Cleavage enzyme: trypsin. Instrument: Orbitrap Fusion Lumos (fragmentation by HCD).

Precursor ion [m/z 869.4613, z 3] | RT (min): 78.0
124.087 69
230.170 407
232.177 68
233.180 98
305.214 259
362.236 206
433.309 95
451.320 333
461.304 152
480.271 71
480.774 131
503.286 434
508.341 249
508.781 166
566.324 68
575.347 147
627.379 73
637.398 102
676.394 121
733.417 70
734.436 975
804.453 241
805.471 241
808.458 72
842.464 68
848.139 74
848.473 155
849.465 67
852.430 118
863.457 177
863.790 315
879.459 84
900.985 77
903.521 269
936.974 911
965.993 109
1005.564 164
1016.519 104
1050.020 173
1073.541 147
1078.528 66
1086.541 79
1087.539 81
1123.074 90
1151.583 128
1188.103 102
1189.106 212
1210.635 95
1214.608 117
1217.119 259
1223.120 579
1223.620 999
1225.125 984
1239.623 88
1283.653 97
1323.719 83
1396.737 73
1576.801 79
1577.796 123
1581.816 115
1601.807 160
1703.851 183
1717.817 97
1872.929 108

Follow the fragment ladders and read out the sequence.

For the precursor at m/z 869.4613 in charge state 3+, the neutral mass is 2605.362 Da.

The y ladder begins at 19.018 (water plus a proton) and is read from the C-terminus:
y1 451.320: +432.302 = K(+304.21)
y2 508.341: +57.021 = G
y4 734.436: +226.095 = perhaps E + P (order unknown)
y5 849.465: +115.029 = D
y6 1005.564: +156.099 = R
y8 1283.653: +278.089 = perhaps D + Y, or F + M, or M + M(+15.99) (order unknown)
y9 1396.737: +113.084 = L/I
y(n) 1703.851: +307.114 = perhaps C(+57.02) + F (order unknown)
Last y -> MH+ (whole peptide): 902.52 = a stretch that the mass alone does not identify

b series, read from the N-terminus, beginning at a proton (1.007):
b1 362.236: +361.229 = G with the terminal +304.21
b2 461.304: +99.068 = V
b3 575.347: +114.043 = N
b4 676.394: +101.047 = T
b5 733.417: +57.023 = G
b6 804.453: +71.036 = A
b7 903.521: +99.068 = V
b(n) 1210.635: +307.114 = perhaps C(+57.02) + F (order unknown)
b(n) 1323.719: +113.084 = L/I
b(n) 1601.807: +278.088 = perhaps D + Y, or M + M(+15.99) (order unknown)
b(n) 1872.929: +271.122 = perhaps D + R (order unknown)

What the steps support is (+304.21)-GVNTGAV(307.114 Da)L(278.088 Da)RD(226.095 Da)GK(+304.21); they leave the rest open. L = Leu or Ile.

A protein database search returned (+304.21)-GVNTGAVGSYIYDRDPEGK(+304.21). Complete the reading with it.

GSY accounts for the 307.114 gap (calc. 307.117).
YD accounts for the 278.088 gap (calc. 278.090).
PE accounts for the 226.095 gap (calc. 226.095).
Whole peptide: calculated 2605.363 Da, measured 2605.362.

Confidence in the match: very high
Assigned peaks: {"intact tag": 305.214, "b1": 362.236, "a2": 433.309, "y1": 451.320, "b2": 461.304, "y6 2+": 503.286, "y2": 508.341, "b3": 575.347, "b4": 676.394, "b5": 733.417, "y4": 734.436, "b6": 804.453, "y5": 849.465, "y12 2+": 852.430, "parent-H2O 3+": 863.457, "parent-NH3 3+": 863.790, "b14 2+": 879.459, "b7": 903.521, "b15 2+": 936.974, "y15 2+": 965.993, "y6": 1005.564, "y16 2+": 1016.519, "b17 2+": 1050.020, "y17 2+": 1073.541, "b18 2+": 1078.528, "y18 2+": 1123.074, "b10": 1210.635, "y8": 1283.653, "b11": 1323.719, "y9": 1396.737, "b13": 1601.807, "y12": 1703.851, "b15": 1872.929}